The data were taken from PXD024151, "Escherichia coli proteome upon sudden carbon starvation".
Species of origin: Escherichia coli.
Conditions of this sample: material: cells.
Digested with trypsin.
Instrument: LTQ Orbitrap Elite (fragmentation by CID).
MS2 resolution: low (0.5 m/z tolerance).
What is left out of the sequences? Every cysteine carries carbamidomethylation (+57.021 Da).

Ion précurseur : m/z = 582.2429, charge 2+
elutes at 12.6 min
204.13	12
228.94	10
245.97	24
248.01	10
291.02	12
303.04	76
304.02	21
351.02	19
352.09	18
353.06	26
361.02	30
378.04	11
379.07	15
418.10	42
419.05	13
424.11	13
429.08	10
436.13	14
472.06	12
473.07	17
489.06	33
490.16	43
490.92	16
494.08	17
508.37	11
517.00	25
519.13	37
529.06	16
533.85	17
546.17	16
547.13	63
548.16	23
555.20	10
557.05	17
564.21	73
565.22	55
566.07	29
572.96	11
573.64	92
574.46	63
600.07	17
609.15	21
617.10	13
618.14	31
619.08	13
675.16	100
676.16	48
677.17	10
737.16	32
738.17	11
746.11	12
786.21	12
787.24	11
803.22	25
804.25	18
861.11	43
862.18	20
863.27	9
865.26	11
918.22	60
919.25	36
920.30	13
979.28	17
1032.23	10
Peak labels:
675.16  y6
303.04  y2
547.13  y4
918.22  y8
676.16  y6+i
861.11  b8
418.10  y3
919.25  y8+i
489.06  b4
618.14  y5
361.02  b3
803.22  y7
245.97  b2
548.16  y4+i
862.18  b8+i
600.07  b6-NH3
529.06  b5-NH3 or y4-H2O
546.17  b5
419.05  y3+i
619.08  y5+i
617.10  b6
786.21  y7-NH3
746.11  b7
472.06  b4-NH3
572.96  parent-H2O(2+)
1032.23  y9
228.94  b2-NH3
Ranking:
- MNDQGAEDQR [confident]
Precursor mass error: +3.4 ppm; Share of listed intensity explained: 49%; Cleavages seen: 8 of 9; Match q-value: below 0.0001; Protein match: Isoform ClpB-3 of Chaperone protein ClpB (clpB, P63284-2); Location: 1-10; Protein's organism: Escherichia coli; Precursor neutral mass: 1162.471 Da; Order not fixed by the main ion series: Q9-R10